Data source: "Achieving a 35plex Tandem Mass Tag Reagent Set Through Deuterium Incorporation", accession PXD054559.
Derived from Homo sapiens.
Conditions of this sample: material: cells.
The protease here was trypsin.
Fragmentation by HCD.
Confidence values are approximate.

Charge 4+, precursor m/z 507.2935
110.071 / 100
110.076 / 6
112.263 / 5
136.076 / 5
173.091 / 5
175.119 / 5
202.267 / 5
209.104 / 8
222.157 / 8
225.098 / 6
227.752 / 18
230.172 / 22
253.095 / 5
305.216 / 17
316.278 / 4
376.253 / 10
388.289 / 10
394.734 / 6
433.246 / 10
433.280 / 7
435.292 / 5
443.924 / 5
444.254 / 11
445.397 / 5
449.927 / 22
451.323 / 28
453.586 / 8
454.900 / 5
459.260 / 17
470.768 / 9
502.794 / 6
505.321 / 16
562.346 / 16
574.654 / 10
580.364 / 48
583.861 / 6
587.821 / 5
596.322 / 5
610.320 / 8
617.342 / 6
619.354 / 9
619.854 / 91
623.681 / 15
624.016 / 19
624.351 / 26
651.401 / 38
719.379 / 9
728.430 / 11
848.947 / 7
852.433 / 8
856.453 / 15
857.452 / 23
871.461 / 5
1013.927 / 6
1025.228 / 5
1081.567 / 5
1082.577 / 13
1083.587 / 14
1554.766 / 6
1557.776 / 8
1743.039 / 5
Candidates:
  [+304.2071]-AGSGK[+304.2071]NDHAEK[+304.2071] - near certain, 99%
PTMs: a TMTpro tag on the N-terminus, a TMTpro tag on K5 and a TMTpro tag on K11
Chemical formula: C68[13C]21H147N19[15N]6O27
Theoretical neutral mass: 2025.1425 Da
Error: +1.2 ppm
Matched intensity: 50%
Bonds covered: 8 of 10
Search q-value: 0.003
Organism: Homo sapiens
Precursor neutral mass: 2025.145 Da
Residues whose order the peaks leave open: S3-K5
Peaks accounted for: {"y1": 451.323, "y2": 580.364, "y3": 651.401, "y4^2": 394.734, "b1": 376.253, "b2": 433.280, "b5^2": 505.321, "b6^2": 562.346, "b7^2": 619.854, "b8^3": 459.260, "precursor-18^4": 502.794, "int HA": 209.104, "int DH-28": 225.098, "int DH": 253.095, "Imm-H": 110.071, "intact tag": 305.216}